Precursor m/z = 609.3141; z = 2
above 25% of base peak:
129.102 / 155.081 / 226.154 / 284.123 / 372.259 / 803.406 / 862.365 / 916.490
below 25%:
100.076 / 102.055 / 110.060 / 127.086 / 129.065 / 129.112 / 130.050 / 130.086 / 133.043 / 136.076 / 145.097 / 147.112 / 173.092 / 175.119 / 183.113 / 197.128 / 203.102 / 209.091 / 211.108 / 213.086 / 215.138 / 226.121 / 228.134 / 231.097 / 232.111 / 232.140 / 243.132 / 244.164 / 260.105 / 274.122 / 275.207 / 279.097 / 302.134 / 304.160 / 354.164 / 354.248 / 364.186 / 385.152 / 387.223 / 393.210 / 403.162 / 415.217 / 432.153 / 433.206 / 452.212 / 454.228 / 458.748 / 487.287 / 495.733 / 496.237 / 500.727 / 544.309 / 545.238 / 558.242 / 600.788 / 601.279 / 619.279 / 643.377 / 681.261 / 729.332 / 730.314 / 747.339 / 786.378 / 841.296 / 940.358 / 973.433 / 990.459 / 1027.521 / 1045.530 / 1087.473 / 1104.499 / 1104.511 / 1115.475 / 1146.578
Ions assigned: 147.112 y1+ +K | 275.207 y2+ +K | 372.259 y3+ +P | 487.287 y4+ +D | 544.309 y5+ +G | 643.377 y6+ +V | 803.406 y7+ +C(+57.02) | 916.490 y8+ +I | 458.748 y8++ | 1045.530 y9+ +E | 1146.578 y10+ +T | 173.092 b2+ +AT | 302.134 b3+ +E | 415.217 b4+ +I | 129.102 y1-H2O+ | 130.086 y1-NH3+ | 354.248 y3-H2O+ | 786.378 y7-NH3+ | 1027.521 y9-H2O+ | 155.081 b2-H2O+ | 284.123 b3-H2O+ | 145.097 a2+ | 387.223 a4+ | 203.102 TE-CO internal | 213.086 DP internal | 215.138 EI-CO internal | 226.154 PK internal | 231.097 TE internal | 232.111 C(+57.02)V-CO internal | 243.132 EI internal | 260.105 C(+57.02)V internal | 274.122 IC(+57.02) internal | 385.152 EIC(+57.02)-H2O internal | 403.162 EIC(+57.02) internal | 432.153 C(+57.02)VGD internal | 102.055 imm E | 133.043 imm C(cam)
Sequence: ATEIC(+57.02)VGDPKK (0.99)
Modifications: carbamidomethylation on C5 | Precursor error: +1.2 ppm | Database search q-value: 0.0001 | Source protein: Granzyme H (GZMH, P20718) | Protein positions: 183-193 | Species: Homo sapiens | Measured neutral mass: 1216.614 Da | Order taken from the database: none

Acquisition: The biological material was derived from Homo sapiens. Affinity-based chemoproteomics was used to find protein targets of the G9a/GLP inhibitor UNC0638 and its inactive control UNC0737. A biotinylated UNC0638 analogue on streptavidin beads enriched binders from MCF7 or PBMC lysates pre-incubated with DMSO, UNC0638 or UNC0737 as competitors. Sample details: strain: peripheral blood mononuclear cells; material: whole cell lysate; extract: affinity pull-down on immobilised UNC0965 (biotinylated UNC0638). Proteolysis was carried out with trypsin. What were the spectra measured on? Q Exactive. Charge deconvolution was applied to those fragments whose charge was readable.